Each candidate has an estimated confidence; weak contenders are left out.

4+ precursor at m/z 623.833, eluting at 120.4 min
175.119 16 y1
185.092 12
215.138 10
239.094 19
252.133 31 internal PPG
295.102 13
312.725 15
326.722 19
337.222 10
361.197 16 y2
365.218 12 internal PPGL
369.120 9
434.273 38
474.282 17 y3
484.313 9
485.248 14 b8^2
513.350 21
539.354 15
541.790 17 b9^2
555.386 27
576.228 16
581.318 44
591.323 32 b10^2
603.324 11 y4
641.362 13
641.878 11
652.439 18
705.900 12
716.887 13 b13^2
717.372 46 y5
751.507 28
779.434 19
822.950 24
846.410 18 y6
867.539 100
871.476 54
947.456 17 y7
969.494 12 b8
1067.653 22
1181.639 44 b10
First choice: IVHDYRQGIVPPGLTENELWR
Match probability: 99%
Mods: none; Elemental formula: C113H174N32O32; Calculated mass: 2491.2972 Da; Matched intensity: 35%; Source protein: Sideroflexin-1 (SFXN1, Q9H9B4); Organism: Homo sapiens; Measured neutral mass: 2491.303 Da; Order not fixed by the main ion series: I1-G8, P11-G13

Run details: Species in the dataset: Homo sapiens and Mus musculus. The digesting enzyme was trypsin. The experiment used Q Exactive as its mass spectrometer.